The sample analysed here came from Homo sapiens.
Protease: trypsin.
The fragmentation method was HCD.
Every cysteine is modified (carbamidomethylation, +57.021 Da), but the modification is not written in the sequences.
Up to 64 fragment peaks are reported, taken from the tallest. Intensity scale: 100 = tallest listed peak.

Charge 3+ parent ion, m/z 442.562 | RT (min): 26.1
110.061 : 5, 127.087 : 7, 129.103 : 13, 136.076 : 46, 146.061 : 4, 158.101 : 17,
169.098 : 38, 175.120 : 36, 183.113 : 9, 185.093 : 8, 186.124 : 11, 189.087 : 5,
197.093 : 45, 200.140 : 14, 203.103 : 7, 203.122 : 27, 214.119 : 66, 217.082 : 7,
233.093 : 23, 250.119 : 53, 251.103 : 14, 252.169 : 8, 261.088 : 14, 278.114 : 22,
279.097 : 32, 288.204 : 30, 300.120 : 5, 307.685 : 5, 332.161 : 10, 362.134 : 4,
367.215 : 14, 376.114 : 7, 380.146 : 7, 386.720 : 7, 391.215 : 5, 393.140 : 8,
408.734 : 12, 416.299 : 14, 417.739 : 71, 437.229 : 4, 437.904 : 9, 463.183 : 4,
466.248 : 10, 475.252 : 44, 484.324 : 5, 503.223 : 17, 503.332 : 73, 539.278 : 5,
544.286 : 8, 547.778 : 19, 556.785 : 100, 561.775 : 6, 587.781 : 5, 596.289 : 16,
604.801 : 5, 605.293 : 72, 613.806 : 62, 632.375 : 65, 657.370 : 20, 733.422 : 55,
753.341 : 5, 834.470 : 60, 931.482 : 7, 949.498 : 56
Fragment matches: 136.076 = imm Y, 175.120 = y(1), 185.093 = int. TT-H2O, 186.124 = a(2), 189.087 = int. DT-CO, 197.093 = b(2)-NH3, 200.140 = y(3)-NH3++, 203.103 = int. TT, 214.119 = b(2), 217.082 = int. DT, 250.119 = int. NY-CO, 251.103 = int. YD-CO, 252.169 = y(4)++, 278.114 = int. NY, 279.097 = int. YD, 288.204 = y(2), 307.685 = y(5)-H2O++, 362.134 = int. YDT-H2O, 367.215 = y(6)++, 380.146 = int. YDT, 393.140 = int. NYD, 408.734 = y(7)-H2O++, 416.299 = y(3), 417.739 = y(7)++, 466.248 = y(8)-H2O++, 475.252 = y(8)++, 503.332 = y(4), 547.778 = y(9)-H2O++, 556.785 = y(9)++, 604.801 = y(10)-H2O++, 605.293 = y(10)-NH3++, 613.806 = y(10)++, 632.375 = y(5), 733.422 = y(6), 834.470 = y(7), 931.482 = y(8)-H2O, 949.498 = y(8)
Best candidate: VNYDTTESKLR (99%)
PTMs: none; Formula: C56H92N16O21; Theoretical neutral mass: 1324.6623 Da; Share of listed intensity explained: 80%; Backbone bonds with an ion: 10 of 10; Species: Homo sapiens; Precursor neutral mass: 1324.664 Da